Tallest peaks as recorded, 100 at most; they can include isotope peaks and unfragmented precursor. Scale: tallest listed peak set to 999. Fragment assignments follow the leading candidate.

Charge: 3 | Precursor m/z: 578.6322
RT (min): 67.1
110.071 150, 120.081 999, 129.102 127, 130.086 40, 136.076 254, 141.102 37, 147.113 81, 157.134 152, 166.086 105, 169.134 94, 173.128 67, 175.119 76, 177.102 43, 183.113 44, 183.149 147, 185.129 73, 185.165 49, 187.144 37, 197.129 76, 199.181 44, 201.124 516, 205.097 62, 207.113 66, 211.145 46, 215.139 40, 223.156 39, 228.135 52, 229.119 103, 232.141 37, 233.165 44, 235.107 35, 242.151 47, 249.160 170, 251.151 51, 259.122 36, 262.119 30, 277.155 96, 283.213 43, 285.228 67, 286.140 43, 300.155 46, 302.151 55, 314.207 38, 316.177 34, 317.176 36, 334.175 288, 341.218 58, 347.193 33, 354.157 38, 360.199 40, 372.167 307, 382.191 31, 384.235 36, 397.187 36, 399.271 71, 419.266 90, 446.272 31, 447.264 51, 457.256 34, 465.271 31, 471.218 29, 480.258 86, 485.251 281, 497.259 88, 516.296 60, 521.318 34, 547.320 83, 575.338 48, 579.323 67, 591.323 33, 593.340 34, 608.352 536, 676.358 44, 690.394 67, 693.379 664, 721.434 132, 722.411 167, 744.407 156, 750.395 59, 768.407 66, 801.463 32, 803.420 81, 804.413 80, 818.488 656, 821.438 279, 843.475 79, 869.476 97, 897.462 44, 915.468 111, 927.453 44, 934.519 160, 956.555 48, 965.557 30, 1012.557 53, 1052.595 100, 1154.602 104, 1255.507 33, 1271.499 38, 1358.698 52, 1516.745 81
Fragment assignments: 175.12 is y1 +R, 232.14 is y2 +G, 360.20 is y3 +Q, 497.26 is y4 +H, 693.38 is y6 +PV, 347.19 is y6++, 821.44 is y7 +Q, 934.52 is y8 +I, 1154.60 is y10 +GY, 1358.70 is y12 +GF, 229.12 is b2 +DI, 676.36 is y6-NH3, 201.12 is a2, 262.12 is internal GFG, 334.18 is internal GYI, 110.07 is immonium H, 120.08 is immonium F, 136.08 is immonium Y
Peptide call: DIFGFGYIQPVHQGR
Confidence: very high
Close rivals: none
PTMs: none | Molecular formula: C81H116N22O21 | Theoretical neutral mass: 1732.8685 Da | Explained intensity: 37% | Bonds covered: 10 of 14 | Measured neutral mass: 1732.875 Da

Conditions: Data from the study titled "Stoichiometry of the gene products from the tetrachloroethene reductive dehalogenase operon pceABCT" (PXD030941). The peptides result from digestion with trypsin. Analysis was carried out on Orbitrap Exploris 480.